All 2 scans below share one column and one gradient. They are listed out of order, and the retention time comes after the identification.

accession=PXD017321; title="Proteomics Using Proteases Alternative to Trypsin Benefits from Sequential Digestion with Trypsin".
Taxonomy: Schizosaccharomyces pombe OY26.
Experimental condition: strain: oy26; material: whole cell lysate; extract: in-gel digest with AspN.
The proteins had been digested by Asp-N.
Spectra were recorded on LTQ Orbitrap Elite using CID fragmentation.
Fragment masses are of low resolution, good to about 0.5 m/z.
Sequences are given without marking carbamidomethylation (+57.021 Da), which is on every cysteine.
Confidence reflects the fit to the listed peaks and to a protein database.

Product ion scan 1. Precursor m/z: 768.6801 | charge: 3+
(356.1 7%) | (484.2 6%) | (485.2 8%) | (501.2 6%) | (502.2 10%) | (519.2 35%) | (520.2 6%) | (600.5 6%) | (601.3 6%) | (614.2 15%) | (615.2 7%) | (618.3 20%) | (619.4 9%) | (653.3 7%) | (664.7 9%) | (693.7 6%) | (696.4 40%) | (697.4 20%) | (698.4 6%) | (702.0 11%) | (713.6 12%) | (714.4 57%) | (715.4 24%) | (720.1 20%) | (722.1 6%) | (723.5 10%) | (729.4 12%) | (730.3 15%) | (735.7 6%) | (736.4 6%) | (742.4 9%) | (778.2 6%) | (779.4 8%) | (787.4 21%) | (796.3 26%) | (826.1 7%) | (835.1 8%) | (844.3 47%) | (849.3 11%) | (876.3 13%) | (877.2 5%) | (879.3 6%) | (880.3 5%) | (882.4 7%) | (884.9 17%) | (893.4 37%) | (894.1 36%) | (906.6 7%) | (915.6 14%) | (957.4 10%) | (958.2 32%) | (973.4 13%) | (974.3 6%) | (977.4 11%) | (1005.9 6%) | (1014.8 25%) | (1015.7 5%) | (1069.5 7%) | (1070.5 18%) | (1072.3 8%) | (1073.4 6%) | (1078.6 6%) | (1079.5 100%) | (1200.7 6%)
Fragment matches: y4-H2O 501.2, y4-NH3 502.2, y4 519.2, y4 isotope 520.2, y5-NH3 601.3, y5 or y10++ 618.3, b11++ 664.7, b6-H2O 696.4, b6 714.4, b6 isotope 715.4, y6-H2O 729.4, y6-NH3 730.3, b13++ 779.4, y13++ 796.3, b14++ 844.3, y7 876.3, y7 isotope 877.2, b15++ 893.4, b16++ 957.4, y8 977.4, b17++ 1014.8, b9 1069.5, b18++ 1079.5
Best candidate: EVEKEVPEEEETEEVKNEE (confidence 0.99)
tR = 56.5 min

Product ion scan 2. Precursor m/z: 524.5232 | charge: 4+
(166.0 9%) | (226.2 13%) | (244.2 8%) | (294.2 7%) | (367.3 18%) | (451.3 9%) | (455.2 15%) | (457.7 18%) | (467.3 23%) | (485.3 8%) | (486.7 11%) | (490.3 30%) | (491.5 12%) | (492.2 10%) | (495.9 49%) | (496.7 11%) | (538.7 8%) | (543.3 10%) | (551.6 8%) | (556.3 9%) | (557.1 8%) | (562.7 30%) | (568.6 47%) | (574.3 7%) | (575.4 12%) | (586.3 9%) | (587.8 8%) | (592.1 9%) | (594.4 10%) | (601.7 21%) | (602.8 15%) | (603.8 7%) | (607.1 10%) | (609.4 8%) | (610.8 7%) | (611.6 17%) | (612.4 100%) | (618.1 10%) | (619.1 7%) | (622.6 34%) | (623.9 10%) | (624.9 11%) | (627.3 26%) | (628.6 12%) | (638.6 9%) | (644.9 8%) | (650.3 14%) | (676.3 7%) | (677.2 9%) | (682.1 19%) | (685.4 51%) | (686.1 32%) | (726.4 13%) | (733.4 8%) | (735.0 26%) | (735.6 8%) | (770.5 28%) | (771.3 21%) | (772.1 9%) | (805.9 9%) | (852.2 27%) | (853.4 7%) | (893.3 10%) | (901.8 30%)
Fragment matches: y1 166.0, b2-H2O 226.2, b2 244.2, y2 294.2, y6++ 367.3, b4-H2O 467.3, b4 485.3, y4-NH3 or y13+++ 490.3, y10++ 543.3, b5 or b10++ 556.3, b16+++ 568.6, b6-H2O 609.4, b11++ 624.9, b6 627.3, y12-H2O++ 676.3, b13++ 682.1, y12++ 685.4, b7 726.4, y6 733.4, y13++ 735.0, y14++ 770.5, y15++ 805.9, b16++ 852.2, b17++ 901.8
Best candidate: DKQLAAVFHTHGGPENVKF (confidence 0.99)
tR = 67.0 min